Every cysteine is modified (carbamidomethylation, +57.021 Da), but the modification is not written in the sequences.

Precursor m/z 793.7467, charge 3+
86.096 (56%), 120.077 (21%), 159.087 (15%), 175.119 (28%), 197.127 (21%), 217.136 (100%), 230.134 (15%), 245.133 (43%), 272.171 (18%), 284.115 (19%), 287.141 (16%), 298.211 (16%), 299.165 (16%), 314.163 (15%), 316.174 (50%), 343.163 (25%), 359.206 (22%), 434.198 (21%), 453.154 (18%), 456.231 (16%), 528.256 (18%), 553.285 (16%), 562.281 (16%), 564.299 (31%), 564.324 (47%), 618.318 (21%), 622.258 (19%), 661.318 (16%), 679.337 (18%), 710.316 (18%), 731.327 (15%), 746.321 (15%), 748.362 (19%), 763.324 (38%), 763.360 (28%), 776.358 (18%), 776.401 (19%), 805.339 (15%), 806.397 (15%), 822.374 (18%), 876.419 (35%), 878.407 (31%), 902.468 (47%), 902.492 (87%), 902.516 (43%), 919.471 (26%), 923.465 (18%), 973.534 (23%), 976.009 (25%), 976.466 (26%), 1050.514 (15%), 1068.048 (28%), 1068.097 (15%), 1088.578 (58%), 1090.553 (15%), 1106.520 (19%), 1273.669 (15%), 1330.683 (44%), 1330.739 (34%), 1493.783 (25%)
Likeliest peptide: MIAILTENYGGKWPFWLSPR 0.99
Modifications: none
Mass error: -2.6 ppm
Share of listed intensity explained: 39%
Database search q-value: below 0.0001
Protein match: Threonine--tRNA ligase 1, cytoplasmic (TARS1, P26639)
Species: Homo sapiens
What each peak is:
* 217.136 = a(2)
* 902.492 = y(7)
* 1088.578 = y(8)
* 86.096 = imm. L/I
* 316.174 = b(3)
* 1330.683 = y(11)
* 245.133 = b(2)
* 175.119 = y(1)
* 1068.048 = y(18)++
* 919.471 = y(15)++
* 976.009 = y(16)++
* 1493.783 = y(12)
* 359.206 = y(3)
* 272.171 = y(2)
* 1273.669 = y(10)

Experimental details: Sample from Homo sapiens. The sample: material: induced pluripotent stem cells; strain: 32R1-P32. Enzymatic digestion was performed using trypsin. Spectrometer: TripleTOF 5600.